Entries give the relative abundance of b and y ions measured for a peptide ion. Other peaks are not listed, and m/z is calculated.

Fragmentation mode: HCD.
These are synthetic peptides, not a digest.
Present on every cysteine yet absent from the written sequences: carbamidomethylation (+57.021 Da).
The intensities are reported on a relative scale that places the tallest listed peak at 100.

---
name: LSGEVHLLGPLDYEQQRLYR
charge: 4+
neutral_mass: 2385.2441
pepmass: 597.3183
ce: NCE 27
moz: [201.123, 312.161, 368.703, 494.256, 513.263, 578.299, 623.315, 634.339, 635.812, 667.362, 692.354, 729.383, 736.399, 740.881, 758.394, 762.391, 769.392, 825.934, 826.420, 882.476, 951.005]
RelativeIntensity: [19, 3, 4, 4, 4, 28, 7, 13, 6, 9, 3, 50, 7, 9, 100, 8, 36, 20, 21, 15, 4]
ion: ["b2", "b6²⁺", "b7²⁺", "y11³⁺", "y12³⁺", "y8²⁺", "b6", "y15³⁺", "y9²⁺", "y16³⁺", "y10²⁺", "y18³⁺", "b7", "y11²⁺", "y19³⁺", "b14²⁺", "y12²⁺", "y13²⁺", "b15²⁺", "y14²⁺", "y15²⁺"]

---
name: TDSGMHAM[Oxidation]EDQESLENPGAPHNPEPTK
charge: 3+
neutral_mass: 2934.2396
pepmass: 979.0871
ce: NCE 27
moz: [147.113, 217.082, 345.213, 411.709, 460.235, 495.754, 571.309, 572.791, 610.221, 629.235, 629.812, 674.743, 685.352, 694.334, 700.272, 718.259, 774.801, 794.392, 839.322, 847.307, 896.343, 919.463, 976.350, 990.500, 1008.899, 1047.522, 1091.377, 1118.495, 1125.955, 1144.575, 1154.013, 1182.976, 1219.435, 1222.543, 1258.617, 1296.024, 1348.478, 1387.660, 1435.510, 1548.594, 1677.637, 1791.680]
RelativeIntensity: [7, 4, 38, 6, 28, 5, 32, 96, 9, 15, 34, 12, 21, 8, 16, 23, 10, 5, 20, 5, 18, 88, 5, 9, 10, 15, 14, 4, 7, 100, 10, 19, 9, 7, 25, 13, 14, 15, 11, 7, 13, 17]
ion: ["y1", "b2", "y3", "y7²⁺", "y8²⁺", "y9²⁺", "y5", "y11²⁺", "b11²⁺", "b6", "y12²⁺", "b12²⁺", "y6", "y13²⁺", "b7", "b13²⁺", "b14²⁺", "y15²⁺", "b15²⁺", "b8", "b16²⁺", "y8", "b9", "y9", "b19²⁺", "y10", "b10", "y20²⁺", "b21²⁺", "y11", "y21²⁺", "b22²⁺", "b11", "y22²⁺", "y12", "b24²⁺", "b12", "y13", "b13", "b14", "b15", "b16"]

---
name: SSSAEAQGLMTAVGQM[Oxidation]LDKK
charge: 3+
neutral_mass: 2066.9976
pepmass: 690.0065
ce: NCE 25
moz: [147.113, 175.071, 262.103, 275.208, 333.140, 462.183, 619.318, 675.860, 704.370, 768.400, 803.918, 868.440, 903.958, 947.474]
RelativeIntensity: [11, 23, 4, 9, 7, 10, 7, 8, 57, 57, 100, 90, 62, 65]
ion: ["y1", "b2", "b3", "y2", "b4", "b5", "y11²⁺", "y12²⁺", "y13²⁺", "y14²⁺", "y15²⁺", "y16²⁺", "y17²⁺", "y18²⁺"]

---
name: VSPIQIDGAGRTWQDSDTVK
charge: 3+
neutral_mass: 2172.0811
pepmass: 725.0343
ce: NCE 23
moz: [187.108, 347.229, 397.245, 525.303, 638.387, 646.815, 682.334, 710.844, 768.358, 810.436, 824.900, 888.929, 945.471, 993.998, 1037.514]
RelativeIntensity: [24, 2, 3, 4, 3, 4, 3, 21, 45, 77, 50, 82, 14, 100, 12]
ion: ["b2", "y3", "b4", "b5", "b6", "y11²⁺", "y12²⁺", "y13²⁺", "y14²⁺", "b8", "y15²⁺", "y16²⁺", "y17²⁺", "y18²⁺", "y19²⁺"]

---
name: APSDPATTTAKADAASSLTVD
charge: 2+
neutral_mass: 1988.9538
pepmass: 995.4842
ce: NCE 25
moz: [169.097, 233.113, 256.129, 334.161, 371.156, 447.245, 468.209, 539.246, 621.309, 640.294, 685.333, 692.346, 728.849, 741.341, 772.365, 810.410, 828.907, 842.389, 879.431, 911.439, 913.426, 928.965, 959.966, 1041.521, 1077.542, 1112.558, 1148.579, 1227.585, 1249.627, 1298.622, 1350.675, 1369.659, 1456.691, 1543.724, 1656.807]
RelativeIntensity: [10, 13, 8, 22, 100, 10, 13, 23, 10, 23, 22, 6, 12, 24, 18, 14, 44, 16, 95, 13, 25, 56, 18, 18, 10, 17, 6, 21, 8, 20, 10, 32, 13, 6, 8]
ion: ["b2", "y2", "b3", "y3", "b4", "y4", "b5", "b6", "y6", "b7", "b15²⁺", "y7", "b16²⁺", "b8", "b17²⁺", "y17²⁺", "b18²⁺", "b9", "b19²⁺", "y19²⁺", "b10", "b20²⁺", "y20²⁺", "b11", "y11", "b12", "y12", "b13", "y13", "b14", "y14", "b15", "b16", "b17", "b18"]

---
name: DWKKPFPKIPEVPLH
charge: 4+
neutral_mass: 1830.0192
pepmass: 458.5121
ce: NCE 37
moz: [156.077, 183.610, 269.161, 302.114, 346.192, 366.214, 413.241, 430.208, 450.242, 456.255, 465.282, 514.290, 515.308, 558.303, 570.832, 594.325, 655.356, 683.880, 691.377, 802.425, 804.461, 1029.609, 1140.656]
RelativeIntensity: [100, 7, 15, 6, 12, 47, 1, 1, 1, 1, 9, 4, 3, 2, 5, 3, 2, 2, 11, 3, 2, 1, 1]
ion: ["y1", "y3²⁺", "y2", "b2", "y6²⁺", "y3", "b10³⁺", "b3", "b7²⁺", "b11³⁺", "y4", "b8²⁺", "y9²⁺", "b4", "b9²⁺", "y5", "b5", "b11²⁺", "y6", "b6", "y7", "y9", "b9"]